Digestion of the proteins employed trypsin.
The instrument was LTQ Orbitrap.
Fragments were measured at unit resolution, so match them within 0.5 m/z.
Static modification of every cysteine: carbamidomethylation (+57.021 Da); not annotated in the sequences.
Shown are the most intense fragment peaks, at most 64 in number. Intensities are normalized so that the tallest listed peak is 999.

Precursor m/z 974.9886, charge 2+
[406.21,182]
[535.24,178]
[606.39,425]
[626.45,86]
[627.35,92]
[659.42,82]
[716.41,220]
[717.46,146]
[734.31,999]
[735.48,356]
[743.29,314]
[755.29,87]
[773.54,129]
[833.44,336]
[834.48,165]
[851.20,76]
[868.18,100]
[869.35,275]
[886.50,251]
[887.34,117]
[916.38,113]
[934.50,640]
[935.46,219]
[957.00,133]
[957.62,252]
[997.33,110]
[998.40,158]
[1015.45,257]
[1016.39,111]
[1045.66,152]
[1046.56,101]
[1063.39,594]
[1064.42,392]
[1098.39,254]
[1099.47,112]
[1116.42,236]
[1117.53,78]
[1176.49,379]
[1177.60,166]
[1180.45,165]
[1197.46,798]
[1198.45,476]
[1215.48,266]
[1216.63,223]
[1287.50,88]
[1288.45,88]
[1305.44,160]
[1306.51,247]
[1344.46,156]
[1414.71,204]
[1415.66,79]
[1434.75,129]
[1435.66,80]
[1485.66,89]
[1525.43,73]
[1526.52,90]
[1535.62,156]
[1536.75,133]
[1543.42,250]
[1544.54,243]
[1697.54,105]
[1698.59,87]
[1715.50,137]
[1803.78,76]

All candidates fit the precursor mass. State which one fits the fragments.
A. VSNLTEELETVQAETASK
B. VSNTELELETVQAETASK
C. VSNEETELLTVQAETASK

Candidate A, VSNLTEELETVQAETASK.

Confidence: secure, 99%
Interpreted peaks: y4 at 406.21, y5 at 535.24, y6 at 606.39, y7 at 734.31, y8 at 833.44, y9 at 934.50, y10 at 1063.39, y11 at 1176.49, y12 at 1305.44, y13 at 1434.75, y14 at 1535.62, b7 at 773.54, b8 at 886.50, b9 at 1015.45, b10 at 1116.42, b11 at 1215.48, b13 at 1414.71, y7-H2O at 716.41, y12-H2O at 1287.50, b6-H2O at 626.45, b6-NH3 at 627.35, b7-H2O at 755.29, b8-NH3 at 869.35, b9-H2O at 997.33, b9-NH3 at 998.40, b10-H2O at 1098.39, b11-H2O at 1197.46, b14-H2O at 1525.43, y9-H2O or y17-H2O 2+ at 916.38, y7 iso1 at 735.48, y8 iso1 at 834.48, b8 iso1 at 887.34, y9 iso1 at 935.46, b9 iso1 at 1016.39, y10 iso1 at 1064.42, b10 iso1 at 1117.53, y11 iso1 at 1177.60, b11-H2O iso1 at 1198.45, b11 iso1 at 1216.63, b13 iso1 at 1415.66, y13 iso1 at 1435.66, y14 iso1 at 1536.75